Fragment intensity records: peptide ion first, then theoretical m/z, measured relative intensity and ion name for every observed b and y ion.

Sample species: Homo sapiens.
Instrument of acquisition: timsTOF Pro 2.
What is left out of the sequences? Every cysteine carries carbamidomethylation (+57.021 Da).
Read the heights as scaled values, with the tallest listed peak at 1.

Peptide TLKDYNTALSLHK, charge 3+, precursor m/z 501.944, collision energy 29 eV
* 284.172/0.24 <y2>
* 343.234/0.52 <b3>
* 368.187/0.59 <b6++>
* 397.256/0.10 <y3>
* 458.261/0.38 <b4>
* 484.288/1.00 <y4>
* 554.288/0.38 <b10++>
* 581.299/0.44 <y10++>
* 597.372/0.86 <y5>
* 621.324/0.74 <b5>
* 645.346/0.28 <y11++>
* 668.409/0.37 <y6>
* 735.367/0.66 <b6>
* 769.457/0.45 <y7>
* 836.415/0.10 <b7>
* 907.452/0.22 <b8>
* 1161.590/0.55 <y10>

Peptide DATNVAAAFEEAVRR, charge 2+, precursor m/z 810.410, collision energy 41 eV
* 288.119/0.51 <b3>
* 331.220/1.00 <y2>
* 402.162/0.87 <b4>
* 430.288/0.48 <y3>
* 501.230/0.69 <b5>
* 501.326/0.71 <y4>
* 572.267/0.44 <b6>
* 630.368/0.49 <y5>
* 1048.553/0.79 <y9>
* 1119.591/0.20 <y10>
* 1190.532/0.61 <b12>

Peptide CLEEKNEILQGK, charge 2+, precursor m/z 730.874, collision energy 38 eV
* 274.122/0.80 <b2>
* 332.193/0.55 <y3>
* 403.165/0.60 <b3>
* 445.277/0.40 <y4>
* 532.207/0.60 <b4>
* 558.361/0.40 <y5>
* 660.302/1.00 <b5>
* 687.404/0.91 <y6>
* 801.446/0.20 <y7>
* 903.388/0.18 <b7>
* 929.541/0.82 <y8>
* 1016.472/0.20 <b8>
* 1058.584/0.45 <y9>
* 1129.556/0.69 <b9>
* 1187.627/0.84 <y10>

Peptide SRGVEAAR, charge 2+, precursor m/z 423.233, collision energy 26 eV
* 317.193/1.00 <y3>
* 446.236/1.00 <y4>
* 545.304/0.95 <y5>
* 600.310/0.55 <b6>
* 602.326/0.60 <y6>
* 671.347/0.64 <b7>

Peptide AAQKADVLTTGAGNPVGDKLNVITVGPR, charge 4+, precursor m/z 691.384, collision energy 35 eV
* 271.140/0.43 <b3>
* 329.193/0.35 <y3>
* 371.235/0.07 <y7++>
* 399.229/0.93 <b8++>
* 399.235/0.60 <b4>
* 428.256/0.18 <y8++>
* 428.262/0.49 <y4>
* 449.753/0.35 <b9++>
* 470.272/0.20 <b5>
* 529.309/1.00 <y5>
* 548.846/0.35 <y10++>
* 564.306/0.10 <b12++>
* 585.299/0.53 <b6>
* 592.817/0.31 <b13++>
* 634.870/0.07 <y12++>
* 642.393/0.85 <y6>
* 684.367/0.62 <b7>
* 684.404/0.50 <y13++>
* 698.365/0.34 <b15++>
* 732.930/0.50 <y14++>
* 741.462/0.67 <y7>
* 789.952/0.36 <y15++>
* 797.452/0.53 <b8>
* 818.462/0.36 <y16++>
* 853.981/0.48 <y17++>
* 855.505/0.49 <y8>
* 882.492/0.17 <y18++>
* 898.499/0.36 <b9>
* 933.016/0.16 <y19++>
* 954.513/0.38 <b20++>
* 968.589/0.49 <y9>
* 983.539/0.24 <y20++>
* 999.547/0.38 <b10>
* 1011.534/0.07 <b21++>
* 1056.568/0.20 <b11>
* 1096.684/0.35 <y10>
* 1127.605/0.09 <b12>
* 1211.711/0.37 <y11>
* 1246.695/0.20 <y25++>
* 1268.732/0.38 <y12>
* 1464.853/0.71 <y14>

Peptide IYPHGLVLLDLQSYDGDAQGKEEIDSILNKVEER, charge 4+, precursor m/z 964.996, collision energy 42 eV
* 390.724/0.63 <b7++>
* 433.204/0.11 <y3>
* 444.251/1.00 <y7++>
* 511.266/0.40 <b4>
* 532.273/0.63 <y4>
* 544.309/0.26 <y9++>
* 561.321/0.87 <b10++>
* 617.863/0.75 <b11++>
* 658.364/0.23 <y11++>
* 660.367/0.22 <y5>
* 681.893/0.63 <b12++>
* 780.440/0.63 <b7>
* 879.965/0.26 <y15++>
* 887.495/0.25 <y7>
* 893.524/0.55 <b8>
* 979.513/0.41 <y17++>
* 1006.608/0.58 <b9>
* 1037.027/0.42 <y18++>
* 1065.537/0.38 <y19++>
* 1078.537/0.10 <b20++>
* 1087.611/0.13 <y9>
* 1121.635/0.09 <b10>
* 1123.051/0.25 <y20++>
* 1204.582/0.28 <y21++>
* 1248.098/0.64 <y22++>
* 1312.128/0.47 <y23++>
* 1362.778/0.21 <b12>
* 1368.670/0.10 <y24++>
* 1426.183/0.24 <y25++>
* 1449.810/0.12 <b13>

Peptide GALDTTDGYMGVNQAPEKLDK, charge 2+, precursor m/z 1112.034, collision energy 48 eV
* 503.319/0.53 <y4>
* 559.272/0.43 <b6>
* 632.361/0.40 <y5>
* 729.414/0.73 <y6>
* 731.321/0.25 <b8>
* 800.451/0.30 <y7>
* 928.510/1.00 <y8>
* 1042.553/0.77 <y9>
* 1198.643/0.78 <y11>
* 1329.683/0.43 <y12>
* 1664.795/0.24 <y15>

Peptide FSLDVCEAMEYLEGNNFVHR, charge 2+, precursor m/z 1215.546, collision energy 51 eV
* 463.219/0.89 <b4>
* 843.422/0.93 <y7>
* 1085.549/0.36 <y9>
* 1248.612/1.00 <y10>
* 1345.544/0.50 <b11>
* 1377.655/0.82 <y11>

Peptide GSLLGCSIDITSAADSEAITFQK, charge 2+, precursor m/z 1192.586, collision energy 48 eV
* 371.229/0.70 <b4>
* 422.240/0.38 <y3>
* 428.250/0.41 <b5>
* 523.287/1.00 <y4>
* 588.281/0.36 <b6>
* 636.372/0.80 <y5>
* 675.313/0.10 <b7>
* 707.409/0.42 <y6>
* 788.397/0.57 <b8>
* 836.451/0.25 <y7>
* 903.424/0.10 <b9>
* 923.483/0.10 <y8>
* 1016.508/0.52 <b10>
* 1038.510/0.51 <y9>
* 1109.547/0.53 <y10>
* 1117.556/0.54 <b11>
* 1180.584/0.50 <y11>
* 1204.588/0.41 <b12>
* 1267.616/0.22 <y12>
* 1346.662/0.11 <b14>
* 1368.664/0.57 <y13>
* 1461.689/0.50 <b15>
* 1481.748/0.65 <y14>
* 1596.775/0.10 <y15>